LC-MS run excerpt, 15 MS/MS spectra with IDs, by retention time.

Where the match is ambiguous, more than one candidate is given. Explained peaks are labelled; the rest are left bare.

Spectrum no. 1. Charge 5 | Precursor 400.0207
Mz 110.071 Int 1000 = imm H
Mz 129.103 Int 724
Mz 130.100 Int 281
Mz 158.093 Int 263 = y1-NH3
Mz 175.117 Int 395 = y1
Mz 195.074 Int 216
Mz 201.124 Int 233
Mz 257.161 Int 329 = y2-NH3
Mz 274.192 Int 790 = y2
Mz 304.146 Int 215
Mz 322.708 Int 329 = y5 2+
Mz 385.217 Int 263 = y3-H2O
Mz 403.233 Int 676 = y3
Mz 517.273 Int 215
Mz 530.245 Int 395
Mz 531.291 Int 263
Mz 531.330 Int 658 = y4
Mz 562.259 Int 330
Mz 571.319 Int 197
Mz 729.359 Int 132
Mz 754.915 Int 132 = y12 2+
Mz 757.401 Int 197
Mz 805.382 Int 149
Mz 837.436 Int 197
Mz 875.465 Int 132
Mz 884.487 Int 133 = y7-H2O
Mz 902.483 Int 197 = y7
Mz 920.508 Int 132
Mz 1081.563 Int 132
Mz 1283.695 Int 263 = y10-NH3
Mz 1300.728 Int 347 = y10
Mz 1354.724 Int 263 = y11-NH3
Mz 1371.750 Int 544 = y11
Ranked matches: {"IVQM[+15.9949]HANKREEIKEVR": 0.99}
Mods: oxidation on M4
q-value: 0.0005
Residues the ladder does not order: I1-M4, N7-R9

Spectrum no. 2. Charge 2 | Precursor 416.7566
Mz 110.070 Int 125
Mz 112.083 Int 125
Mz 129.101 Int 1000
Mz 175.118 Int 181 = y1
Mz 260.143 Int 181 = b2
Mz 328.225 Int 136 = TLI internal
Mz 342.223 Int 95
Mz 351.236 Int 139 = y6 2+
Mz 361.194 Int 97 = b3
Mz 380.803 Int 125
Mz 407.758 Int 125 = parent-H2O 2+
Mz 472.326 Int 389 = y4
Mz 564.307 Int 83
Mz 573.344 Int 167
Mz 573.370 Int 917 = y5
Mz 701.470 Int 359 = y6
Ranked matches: {"MKTLIAR": 0.98}
Mods: none
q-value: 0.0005
Residues the ladder does not order: L4-A6

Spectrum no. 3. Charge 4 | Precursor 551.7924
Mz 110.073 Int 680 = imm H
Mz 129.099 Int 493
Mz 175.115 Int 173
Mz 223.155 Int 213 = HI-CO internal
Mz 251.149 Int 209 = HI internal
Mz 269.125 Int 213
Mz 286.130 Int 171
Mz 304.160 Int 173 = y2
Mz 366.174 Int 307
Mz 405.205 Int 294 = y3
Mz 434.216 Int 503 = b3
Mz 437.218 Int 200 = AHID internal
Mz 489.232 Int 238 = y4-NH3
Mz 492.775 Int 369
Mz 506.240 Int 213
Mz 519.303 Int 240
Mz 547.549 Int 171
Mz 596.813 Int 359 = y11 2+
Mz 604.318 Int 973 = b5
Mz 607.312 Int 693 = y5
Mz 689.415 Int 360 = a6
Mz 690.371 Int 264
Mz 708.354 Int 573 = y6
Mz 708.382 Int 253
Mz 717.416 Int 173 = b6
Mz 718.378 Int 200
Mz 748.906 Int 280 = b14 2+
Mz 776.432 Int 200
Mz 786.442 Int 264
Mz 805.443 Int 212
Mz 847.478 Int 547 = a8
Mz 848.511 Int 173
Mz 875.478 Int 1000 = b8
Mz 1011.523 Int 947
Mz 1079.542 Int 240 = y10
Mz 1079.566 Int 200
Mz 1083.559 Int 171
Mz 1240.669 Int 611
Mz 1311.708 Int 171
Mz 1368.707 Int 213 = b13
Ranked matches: {"YRNIGISAHIDAGKTTTTER": 0.99}
Mods: none
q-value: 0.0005
Residues the ladder does not order: Y1-N3, I4-G5, S7-A8, D11-G13, E19-R20

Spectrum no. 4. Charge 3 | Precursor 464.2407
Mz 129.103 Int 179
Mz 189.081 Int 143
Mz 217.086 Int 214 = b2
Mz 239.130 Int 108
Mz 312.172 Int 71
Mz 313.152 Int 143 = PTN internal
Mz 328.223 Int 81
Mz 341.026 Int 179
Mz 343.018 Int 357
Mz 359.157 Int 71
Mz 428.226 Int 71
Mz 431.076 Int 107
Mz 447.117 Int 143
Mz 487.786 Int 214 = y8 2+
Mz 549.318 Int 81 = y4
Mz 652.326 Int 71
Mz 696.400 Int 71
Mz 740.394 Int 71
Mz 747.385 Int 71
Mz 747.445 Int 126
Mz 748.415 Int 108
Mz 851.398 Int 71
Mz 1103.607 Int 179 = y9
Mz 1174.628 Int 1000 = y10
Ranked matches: {"SEAEARPTNFIR": 0.90}
Mods: none
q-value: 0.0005
Residues the ladder does not order: S1-E2, A5-T8, N9-R12

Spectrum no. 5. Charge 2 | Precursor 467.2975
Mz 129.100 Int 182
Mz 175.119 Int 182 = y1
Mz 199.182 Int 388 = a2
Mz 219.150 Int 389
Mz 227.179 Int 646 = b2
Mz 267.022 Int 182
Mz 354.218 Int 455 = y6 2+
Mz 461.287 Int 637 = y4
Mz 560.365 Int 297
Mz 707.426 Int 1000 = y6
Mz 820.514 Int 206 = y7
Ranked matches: {"ILFVGTKR": 0.99}
Mods: none
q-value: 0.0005
Residues the ladder does not order: F3-V4, G5-K7

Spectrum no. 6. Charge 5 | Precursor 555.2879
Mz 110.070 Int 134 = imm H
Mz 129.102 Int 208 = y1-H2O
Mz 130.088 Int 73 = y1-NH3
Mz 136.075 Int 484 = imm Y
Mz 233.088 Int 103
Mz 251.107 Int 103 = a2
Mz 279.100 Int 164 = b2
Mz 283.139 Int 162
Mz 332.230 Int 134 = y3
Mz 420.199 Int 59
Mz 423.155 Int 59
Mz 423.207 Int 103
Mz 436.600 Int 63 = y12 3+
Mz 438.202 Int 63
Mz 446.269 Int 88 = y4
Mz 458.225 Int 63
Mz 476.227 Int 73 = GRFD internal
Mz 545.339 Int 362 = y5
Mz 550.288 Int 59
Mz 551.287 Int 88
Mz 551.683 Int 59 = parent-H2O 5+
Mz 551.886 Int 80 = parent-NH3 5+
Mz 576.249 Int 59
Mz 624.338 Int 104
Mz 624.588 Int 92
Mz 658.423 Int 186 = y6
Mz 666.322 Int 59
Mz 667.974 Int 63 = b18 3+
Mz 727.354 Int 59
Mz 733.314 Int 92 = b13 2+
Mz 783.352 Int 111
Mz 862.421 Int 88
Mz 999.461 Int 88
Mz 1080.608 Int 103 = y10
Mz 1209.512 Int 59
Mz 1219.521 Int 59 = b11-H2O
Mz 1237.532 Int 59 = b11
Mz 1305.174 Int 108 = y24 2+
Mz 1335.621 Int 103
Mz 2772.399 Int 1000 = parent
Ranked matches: {"YDSTHGRFDGTVEVKDGHLIVNGKK": 0.90}
Mods: none
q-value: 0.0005
Residues the ladder does not order: S3-T11, V12-E13, V14-K15, D16-H18, G23-K25

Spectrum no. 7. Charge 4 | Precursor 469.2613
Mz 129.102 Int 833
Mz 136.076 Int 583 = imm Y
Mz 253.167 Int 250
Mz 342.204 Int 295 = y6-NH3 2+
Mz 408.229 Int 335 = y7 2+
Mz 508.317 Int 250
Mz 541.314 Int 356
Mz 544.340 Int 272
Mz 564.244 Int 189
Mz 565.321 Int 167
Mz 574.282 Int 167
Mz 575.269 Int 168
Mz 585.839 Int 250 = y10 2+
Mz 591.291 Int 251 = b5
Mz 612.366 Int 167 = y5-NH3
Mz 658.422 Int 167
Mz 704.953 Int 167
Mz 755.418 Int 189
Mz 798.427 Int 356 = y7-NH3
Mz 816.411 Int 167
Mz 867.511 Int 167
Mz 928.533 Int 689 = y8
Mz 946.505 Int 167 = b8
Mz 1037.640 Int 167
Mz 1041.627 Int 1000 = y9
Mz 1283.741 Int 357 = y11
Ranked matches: {"YGNKQLELLDANAIRR": 0.90}
Mods: none
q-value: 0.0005
Residues the ladder does not order: Y1-Q5, D10-R16

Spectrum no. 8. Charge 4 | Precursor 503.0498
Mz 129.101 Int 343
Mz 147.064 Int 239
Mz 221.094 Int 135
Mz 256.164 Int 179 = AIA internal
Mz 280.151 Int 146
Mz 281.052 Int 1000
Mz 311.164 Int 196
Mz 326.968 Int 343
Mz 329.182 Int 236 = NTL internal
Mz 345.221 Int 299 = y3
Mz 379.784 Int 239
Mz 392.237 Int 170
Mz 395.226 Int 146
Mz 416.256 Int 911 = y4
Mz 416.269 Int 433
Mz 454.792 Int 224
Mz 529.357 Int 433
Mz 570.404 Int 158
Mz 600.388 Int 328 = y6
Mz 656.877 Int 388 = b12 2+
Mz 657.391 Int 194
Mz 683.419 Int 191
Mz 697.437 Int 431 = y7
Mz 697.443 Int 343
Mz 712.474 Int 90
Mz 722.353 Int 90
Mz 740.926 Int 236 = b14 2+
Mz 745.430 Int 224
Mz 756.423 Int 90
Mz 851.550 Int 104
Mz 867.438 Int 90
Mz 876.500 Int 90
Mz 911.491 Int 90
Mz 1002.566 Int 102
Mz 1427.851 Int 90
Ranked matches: {"LKNTLIDAKESVPAIAAVR": 0.90}
Mods: none
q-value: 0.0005
Residues the ladder does not order: L1-V12, A17-R19

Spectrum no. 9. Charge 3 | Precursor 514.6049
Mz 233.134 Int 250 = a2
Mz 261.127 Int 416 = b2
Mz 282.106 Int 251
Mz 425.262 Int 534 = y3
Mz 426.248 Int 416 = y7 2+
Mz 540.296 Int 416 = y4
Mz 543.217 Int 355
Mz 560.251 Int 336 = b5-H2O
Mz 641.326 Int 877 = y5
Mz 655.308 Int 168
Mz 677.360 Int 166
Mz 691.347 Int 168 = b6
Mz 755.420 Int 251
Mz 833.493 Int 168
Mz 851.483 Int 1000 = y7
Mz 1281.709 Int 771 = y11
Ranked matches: {"M[+15.9949]IDTTLPLTDIHR": 0.90}
Mods: oxidation on M1
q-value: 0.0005
Residues the ladder does not order: M1-I2, D3-L6, P7-L8, I11-R13

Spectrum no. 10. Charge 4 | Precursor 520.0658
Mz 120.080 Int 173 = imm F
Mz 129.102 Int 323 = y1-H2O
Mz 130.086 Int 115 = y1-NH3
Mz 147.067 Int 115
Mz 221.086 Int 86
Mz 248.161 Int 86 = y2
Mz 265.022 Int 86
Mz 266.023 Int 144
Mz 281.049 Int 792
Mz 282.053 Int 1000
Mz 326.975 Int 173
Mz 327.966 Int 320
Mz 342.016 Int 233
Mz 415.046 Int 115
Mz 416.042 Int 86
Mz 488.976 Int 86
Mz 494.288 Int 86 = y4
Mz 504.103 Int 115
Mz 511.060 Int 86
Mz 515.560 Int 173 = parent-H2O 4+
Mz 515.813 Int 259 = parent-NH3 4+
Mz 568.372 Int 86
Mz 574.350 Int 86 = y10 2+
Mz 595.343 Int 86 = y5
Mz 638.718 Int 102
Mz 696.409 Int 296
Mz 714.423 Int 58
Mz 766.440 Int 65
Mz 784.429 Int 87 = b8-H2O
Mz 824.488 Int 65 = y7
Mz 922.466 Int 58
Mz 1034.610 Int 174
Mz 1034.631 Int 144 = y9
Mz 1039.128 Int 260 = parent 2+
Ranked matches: {"EAFKLAAAKLPIKTTFVTK": 0.90}
Mods: none
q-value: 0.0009
Residues the ladder does not order: E1-K9, P11-I12, K13-T14, F16-V17, T18-K19

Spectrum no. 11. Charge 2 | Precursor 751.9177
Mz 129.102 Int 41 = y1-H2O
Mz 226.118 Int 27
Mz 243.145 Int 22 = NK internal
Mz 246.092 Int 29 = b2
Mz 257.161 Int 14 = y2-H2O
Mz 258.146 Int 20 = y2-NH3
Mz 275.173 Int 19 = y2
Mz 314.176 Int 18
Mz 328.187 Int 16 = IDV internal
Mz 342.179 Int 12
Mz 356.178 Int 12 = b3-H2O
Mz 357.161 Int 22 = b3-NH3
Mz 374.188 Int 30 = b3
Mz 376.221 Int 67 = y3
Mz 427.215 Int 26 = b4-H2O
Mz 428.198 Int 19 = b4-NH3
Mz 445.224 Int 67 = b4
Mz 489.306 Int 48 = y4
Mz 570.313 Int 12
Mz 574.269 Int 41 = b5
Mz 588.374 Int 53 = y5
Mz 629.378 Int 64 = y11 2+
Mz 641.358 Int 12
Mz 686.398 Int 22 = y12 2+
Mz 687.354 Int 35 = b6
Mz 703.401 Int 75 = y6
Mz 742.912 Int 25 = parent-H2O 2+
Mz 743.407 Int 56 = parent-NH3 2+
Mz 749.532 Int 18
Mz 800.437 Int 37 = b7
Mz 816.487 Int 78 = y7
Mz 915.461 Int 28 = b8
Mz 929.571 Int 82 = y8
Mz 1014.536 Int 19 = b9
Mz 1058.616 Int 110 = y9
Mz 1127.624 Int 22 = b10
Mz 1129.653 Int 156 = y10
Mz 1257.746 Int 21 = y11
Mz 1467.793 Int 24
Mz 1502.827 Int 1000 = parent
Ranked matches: {"MNKAELIDVLTQK": 0.99}
Mods: none
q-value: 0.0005
Residues the ladder does not order: Q12-K13

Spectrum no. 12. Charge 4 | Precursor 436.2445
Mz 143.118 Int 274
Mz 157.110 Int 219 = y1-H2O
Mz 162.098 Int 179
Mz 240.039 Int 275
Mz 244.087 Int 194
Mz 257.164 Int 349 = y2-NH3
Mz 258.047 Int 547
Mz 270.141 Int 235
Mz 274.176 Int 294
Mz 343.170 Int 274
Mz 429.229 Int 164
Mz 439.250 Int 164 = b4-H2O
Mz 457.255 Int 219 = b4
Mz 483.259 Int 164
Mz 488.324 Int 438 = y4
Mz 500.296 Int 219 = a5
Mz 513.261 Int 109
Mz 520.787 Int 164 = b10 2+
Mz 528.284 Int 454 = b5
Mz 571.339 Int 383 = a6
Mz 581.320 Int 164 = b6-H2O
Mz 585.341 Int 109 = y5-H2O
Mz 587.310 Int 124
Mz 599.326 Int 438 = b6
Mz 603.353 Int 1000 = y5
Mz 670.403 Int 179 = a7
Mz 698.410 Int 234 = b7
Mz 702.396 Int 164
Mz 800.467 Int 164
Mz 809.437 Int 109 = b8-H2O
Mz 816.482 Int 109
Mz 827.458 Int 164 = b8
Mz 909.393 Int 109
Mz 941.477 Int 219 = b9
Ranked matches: {"RQATAAVENVVDTIVR": 0.90}
Mods: none
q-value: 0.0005
Residues the ladder does not order: R1-T4, T13-R16

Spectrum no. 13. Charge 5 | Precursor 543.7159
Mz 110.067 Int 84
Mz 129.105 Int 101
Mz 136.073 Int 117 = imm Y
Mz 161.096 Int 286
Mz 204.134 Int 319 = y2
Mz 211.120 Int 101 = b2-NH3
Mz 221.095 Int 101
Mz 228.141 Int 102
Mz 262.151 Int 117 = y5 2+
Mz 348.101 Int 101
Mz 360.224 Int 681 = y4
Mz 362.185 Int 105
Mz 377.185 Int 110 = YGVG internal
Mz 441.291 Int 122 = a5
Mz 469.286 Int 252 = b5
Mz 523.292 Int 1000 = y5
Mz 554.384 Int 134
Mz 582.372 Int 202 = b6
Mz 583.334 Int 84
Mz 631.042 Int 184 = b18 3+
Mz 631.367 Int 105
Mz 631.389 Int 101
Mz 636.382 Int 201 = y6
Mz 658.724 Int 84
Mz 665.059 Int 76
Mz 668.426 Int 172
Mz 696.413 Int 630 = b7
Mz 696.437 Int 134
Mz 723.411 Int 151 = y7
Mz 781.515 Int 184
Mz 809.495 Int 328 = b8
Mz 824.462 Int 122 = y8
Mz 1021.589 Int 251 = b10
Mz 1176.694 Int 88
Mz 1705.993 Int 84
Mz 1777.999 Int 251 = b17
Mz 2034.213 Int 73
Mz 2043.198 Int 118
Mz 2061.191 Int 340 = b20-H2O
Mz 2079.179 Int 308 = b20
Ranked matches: {"ARIAGINIPDHKHAVIALTSIYGVGK": 0.90}
Mods: none
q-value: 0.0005
Residues the ladder does not order: A1-G5, P9-D10, H11-A17, G23-V24, G25-K26

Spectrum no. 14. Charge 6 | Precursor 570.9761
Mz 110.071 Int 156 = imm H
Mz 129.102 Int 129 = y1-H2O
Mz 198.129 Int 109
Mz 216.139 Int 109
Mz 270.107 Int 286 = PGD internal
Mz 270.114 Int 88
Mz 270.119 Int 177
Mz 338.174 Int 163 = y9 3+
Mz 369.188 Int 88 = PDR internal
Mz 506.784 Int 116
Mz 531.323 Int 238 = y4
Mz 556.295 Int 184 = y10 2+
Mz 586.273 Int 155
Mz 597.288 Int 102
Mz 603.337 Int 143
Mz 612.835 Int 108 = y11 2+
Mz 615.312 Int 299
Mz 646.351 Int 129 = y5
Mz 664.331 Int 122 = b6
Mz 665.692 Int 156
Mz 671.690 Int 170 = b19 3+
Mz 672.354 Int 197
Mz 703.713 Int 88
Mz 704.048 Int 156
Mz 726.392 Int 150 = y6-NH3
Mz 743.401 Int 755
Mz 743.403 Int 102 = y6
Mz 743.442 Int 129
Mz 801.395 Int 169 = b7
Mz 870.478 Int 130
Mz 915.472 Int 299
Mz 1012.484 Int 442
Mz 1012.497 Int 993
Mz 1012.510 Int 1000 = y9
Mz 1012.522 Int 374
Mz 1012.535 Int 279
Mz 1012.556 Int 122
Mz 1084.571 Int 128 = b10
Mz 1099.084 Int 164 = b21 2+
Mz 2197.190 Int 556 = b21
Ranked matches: {"SKSDVFHLGLTKNDLQGATLAIVPGDPDRVEK": 0.90}
Mods: none
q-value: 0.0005
Residues the ladder does not order: S1-F6, L8-L10, T11-T19, L20-A21, P24-D26, R29-K32

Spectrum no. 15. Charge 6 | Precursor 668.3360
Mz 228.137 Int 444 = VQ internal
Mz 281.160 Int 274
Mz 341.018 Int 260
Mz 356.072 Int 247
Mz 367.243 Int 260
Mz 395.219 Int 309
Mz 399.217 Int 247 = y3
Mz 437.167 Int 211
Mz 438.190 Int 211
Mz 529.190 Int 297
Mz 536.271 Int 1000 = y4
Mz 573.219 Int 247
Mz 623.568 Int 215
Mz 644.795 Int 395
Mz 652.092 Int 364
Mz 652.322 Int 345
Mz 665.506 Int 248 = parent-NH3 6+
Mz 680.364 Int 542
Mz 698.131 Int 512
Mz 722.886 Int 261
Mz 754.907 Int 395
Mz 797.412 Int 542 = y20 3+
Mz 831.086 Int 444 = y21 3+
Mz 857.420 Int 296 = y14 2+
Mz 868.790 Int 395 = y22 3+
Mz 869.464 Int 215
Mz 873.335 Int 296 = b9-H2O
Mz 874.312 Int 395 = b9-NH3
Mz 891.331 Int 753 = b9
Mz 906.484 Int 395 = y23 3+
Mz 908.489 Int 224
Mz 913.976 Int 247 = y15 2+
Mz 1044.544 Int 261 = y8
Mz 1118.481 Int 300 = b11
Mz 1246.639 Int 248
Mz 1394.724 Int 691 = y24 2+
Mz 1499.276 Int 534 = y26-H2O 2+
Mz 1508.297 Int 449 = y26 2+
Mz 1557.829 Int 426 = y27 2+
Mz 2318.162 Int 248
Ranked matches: {"DANDTGSTEVQVALLTAQINHLQGHFAEHKKDHHSR": 0.90}
Mods: none
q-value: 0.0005
Residues the ladder does not order: D1-E9, A17-H21, Q23-E28, H29-D32, H34-R36

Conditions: Protease: trypsin. Which instrument? TripleTOF 5600.